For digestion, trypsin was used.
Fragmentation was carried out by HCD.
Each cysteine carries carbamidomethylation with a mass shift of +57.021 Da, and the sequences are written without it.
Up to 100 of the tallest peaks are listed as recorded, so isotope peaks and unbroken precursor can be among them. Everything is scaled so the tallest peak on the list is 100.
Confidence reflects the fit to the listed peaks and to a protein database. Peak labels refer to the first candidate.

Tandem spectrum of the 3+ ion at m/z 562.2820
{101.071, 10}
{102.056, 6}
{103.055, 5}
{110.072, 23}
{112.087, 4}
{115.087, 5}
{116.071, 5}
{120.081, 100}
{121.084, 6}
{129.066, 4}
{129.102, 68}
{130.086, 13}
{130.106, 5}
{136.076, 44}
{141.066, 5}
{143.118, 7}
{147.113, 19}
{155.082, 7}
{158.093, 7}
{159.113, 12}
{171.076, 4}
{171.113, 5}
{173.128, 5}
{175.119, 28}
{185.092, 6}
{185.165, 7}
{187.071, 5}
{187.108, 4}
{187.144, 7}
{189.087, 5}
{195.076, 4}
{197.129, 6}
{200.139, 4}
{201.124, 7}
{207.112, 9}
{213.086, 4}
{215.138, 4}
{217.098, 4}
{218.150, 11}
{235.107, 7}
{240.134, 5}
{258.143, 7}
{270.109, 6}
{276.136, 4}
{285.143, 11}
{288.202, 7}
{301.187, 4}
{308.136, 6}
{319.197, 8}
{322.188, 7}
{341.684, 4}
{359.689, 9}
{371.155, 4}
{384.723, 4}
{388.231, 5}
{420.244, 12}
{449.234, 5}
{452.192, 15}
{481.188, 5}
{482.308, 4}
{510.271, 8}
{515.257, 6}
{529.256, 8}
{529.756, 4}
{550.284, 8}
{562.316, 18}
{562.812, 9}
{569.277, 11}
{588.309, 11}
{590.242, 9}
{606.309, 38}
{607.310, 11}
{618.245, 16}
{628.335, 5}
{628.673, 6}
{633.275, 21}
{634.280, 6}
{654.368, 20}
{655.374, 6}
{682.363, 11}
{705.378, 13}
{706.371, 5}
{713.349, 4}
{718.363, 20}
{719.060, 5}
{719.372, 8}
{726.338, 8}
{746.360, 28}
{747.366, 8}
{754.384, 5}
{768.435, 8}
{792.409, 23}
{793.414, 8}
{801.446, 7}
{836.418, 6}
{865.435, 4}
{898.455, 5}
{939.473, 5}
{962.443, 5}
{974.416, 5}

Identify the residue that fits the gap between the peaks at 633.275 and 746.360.
Subtraction gives 113.085, which matches the residue mass of leucine or isoleucine (L/I) (113.084).

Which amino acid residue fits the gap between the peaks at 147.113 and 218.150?
A residue mass of 71.037, that of alanine (A), matches the observed gap of 71.037.

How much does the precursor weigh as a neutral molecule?
From (m/z − 1.00728) × 3 we get 1683.824 Da.

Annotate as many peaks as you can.
147.113 [y1 +K], 218.150 [y2 +A], 319.197 [y3 +T], 420.244 [y4 +T], 606.309 [y6 +GE], 705.378 [y7 +V], 792.409 [y8 +S], 939.473 [y9 +F], 158.093 [b3 2+ +TGR], 633.275 [b7], 746.360 [b8 +L], 129.102 [y1-H2O], 130.086 [y1-NH3], 200.139 [y2-H2O], 201.124 [y2-NH3], 301.187 [y3-H2O], 141.066 [b2-H2O], 569.277 [b7-CH4SO], 308.136 [b7-H2O 2+], 682.363 [b8-CH4SO], 962.443 [b10-H2O], 718.363 [a8], 102.056 [Imm-E], 112.087 [Imm-R-NH3], 120.081 [Imm-F], 121.084 [Imm-F M+1], 130.106 [y1-H2O M+1], 607.310 [y6 M+1], 634.280 [b7 M+1], 719.372 [a8 M+1], 747.366 [b8 M+1], 793.414 [y8 M+1]

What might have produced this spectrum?
TGRGM[Oxidation]GGLFSVGETTAK
Est. probability: 99%